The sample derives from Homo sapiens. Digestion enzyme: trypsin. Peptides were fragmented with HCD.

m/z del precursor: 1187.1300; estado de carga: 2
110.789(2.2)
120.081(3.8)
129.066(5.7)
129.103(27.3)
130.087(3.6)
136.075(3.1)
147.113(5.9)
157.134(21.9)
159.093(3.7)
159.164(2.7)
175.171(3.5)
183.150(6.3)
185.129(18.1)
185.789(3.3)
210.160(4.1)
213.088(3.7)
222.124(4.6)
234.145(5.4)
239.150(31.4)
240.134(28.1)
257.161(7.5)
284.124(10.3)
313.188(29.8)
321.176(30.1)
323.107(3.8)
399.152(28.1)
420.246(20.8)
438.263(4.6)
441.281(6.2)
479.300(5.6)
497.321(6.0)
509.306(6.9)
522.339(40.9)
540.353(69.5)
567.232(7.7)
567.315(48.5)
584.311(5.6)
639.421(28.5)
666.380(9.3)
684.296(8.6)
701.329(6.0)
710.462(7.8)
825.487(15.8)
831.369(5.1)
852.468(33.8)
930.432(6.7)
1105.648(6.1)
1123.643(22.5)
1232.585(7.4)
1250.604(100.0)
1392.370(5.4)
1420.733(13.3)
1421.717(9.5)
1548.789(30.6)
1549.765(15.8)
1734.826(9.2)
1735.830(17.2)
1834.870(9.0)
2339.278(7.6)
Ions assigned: 147.113 is y1, 234.145 is y2, 321.176 is y3, 420.246 is y4, 567.315 is y5, 666.380 is y6, 852.468 is y7, 1250.604 is y11, 1420.733 is y13, 1548.789 is y15, 1734.826 is y17, 185.129 is b2, 313.188 is b3, 441.281 is b4, 540.353 is b5, 639.421 is b6, 710.462 is b7, 825.487 is b8, 1123.643 is b12, 129.103 is y1-H2O, 130.087 is y1-NH3, 1232.585 is y11-H2O, 522.339 is b5-H2O, 1105.648 is b12-H2O, 157.134 is a2, 129.066 is int. GA, 257.161 is int. QK, 284.124 is int. PGE, 399.152 is int. PGED, 684.296 is int. PGEDWV, 120.081 is Imm-F, 159.093 is Imm-W, 1735.830 is y17 isotope
Suggested sequence: AIQKVVADGAGLPGEDWVFVSSK
Chance of being right: 0.99
PTMs: none; Formula: C108H169N27O33; Error: +3.3 ppm; Intensity explained: 78%; Source protein: GDP-L-fucose synthase (GFUS, Q13630); Location: 22-44; Organism: Homo sapiens; Neutral mass: 2372.245 Da